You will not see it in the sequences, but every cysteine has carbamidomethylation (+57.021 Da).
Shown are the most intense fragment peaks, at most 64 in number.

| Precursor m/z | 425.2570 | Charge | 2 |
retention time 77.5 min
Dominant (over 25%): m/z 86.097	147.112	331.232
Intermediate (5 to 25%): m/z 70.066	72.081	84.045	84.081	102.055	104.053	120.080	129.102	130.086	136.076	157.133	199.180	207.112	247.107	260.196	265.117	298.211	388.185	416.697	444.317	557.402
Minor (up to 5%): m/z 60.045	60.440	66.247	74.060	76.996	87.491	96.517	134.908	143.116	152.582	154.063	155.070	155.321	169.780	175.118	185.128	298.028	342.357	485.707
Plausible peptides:
* EYLIAIK [very strong, 99%]
Modifications: none
Elemental formula: C41H68N8O11
Explained intensity: 69%
Bonds covered: 5 of 6
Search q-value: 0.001
Protein match: Isocitrate dehydrogenase [NADP] (BATR1942_12350, A0ABM5M049)
Location: 85-91
Protein's organism: Bacillus atrophaeus
Neutral mass: 848.499 Da
Stretches of unproven order: E1-Y2
Peaks accounted for: 147.112 -> y1, 260.196 -> y2, 331.232 -> y3, 444.317 -> y4, 557.402 -> y5, 129.102 -> y1-H2O, 130.086 -> y1-NH3, 388.185 -> b3-H2O, 102.055 -> a1, 265.117 -> a2, 157.133 -> internal-IA-CO, 185.128 -> internal-IA, 298.211 -> internal-LIA, 84.045 -> imm. E-H2O, 84.081 -> imm. K-NH3, 86.097 -> imm. L/I, 136.076 -> imm. Y

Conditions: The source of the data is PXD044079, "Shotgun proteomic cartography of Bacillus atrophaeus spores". Source organism: Bacillus atrophaeus ATCC 9372. The sample: strain: ATCC 9372; material: spores; extract: SDS-PAGE single band, trypsin digest. Digestion: trypsin. What were the spectra measured on? Q Exactive HF.